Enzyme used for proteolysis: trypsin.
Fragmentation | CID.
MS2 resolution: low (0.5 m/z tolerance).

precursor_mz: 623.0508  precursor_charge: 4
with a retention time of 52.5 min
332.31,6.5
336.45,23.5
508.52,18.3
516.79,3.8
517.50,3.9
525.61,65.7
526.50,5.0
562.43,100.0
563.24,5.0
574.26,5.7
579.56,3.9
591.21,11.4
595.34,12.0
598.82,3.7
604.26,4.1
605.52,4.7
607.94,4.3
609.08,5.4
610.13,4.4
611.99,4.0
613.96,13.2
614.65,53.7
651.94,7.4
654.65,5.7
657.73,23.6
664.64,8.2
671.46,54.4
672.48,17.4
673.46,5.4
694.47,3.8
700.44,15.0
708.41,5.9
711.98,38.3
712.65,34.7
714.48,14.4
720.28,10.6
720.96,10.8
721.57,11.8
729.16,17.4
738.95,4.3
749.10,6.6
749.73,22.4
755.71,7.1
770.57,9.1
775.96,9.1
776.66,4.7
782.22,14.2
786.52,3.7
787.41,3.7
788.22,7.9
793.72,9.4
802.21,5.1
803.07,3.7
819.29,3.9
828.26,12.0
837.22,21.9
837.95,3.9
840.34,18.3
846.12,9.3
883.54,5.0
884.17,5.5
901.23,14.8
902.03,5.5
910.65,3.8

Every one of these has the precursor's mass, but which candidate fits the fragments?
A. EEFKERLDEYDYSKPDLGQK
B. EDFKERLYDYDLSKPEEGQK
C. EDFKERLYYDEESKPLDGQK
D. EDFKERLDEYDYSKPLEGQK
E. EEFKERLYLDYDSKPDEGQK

EDFKERLDEYDYSKPLEGQK, labeled D. The b and y ion matches total 9 for A, 14 for B, 11 for C, 20 for D and 8 for E.

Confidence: near certain, 99%
Fragment ions: 332.31 y3 | 336.45 y6++ | 525.61 y9++ | 562.43 y14+++ | 614.65 y15+++ | 664.64 y11++ | 671.46 y6 | 672.48 y6 iso1 | 711.98 b11-H2O++ | 720.96 b11++ | 729.16 y12++ | 786.52 y13++ | 846.12 b13++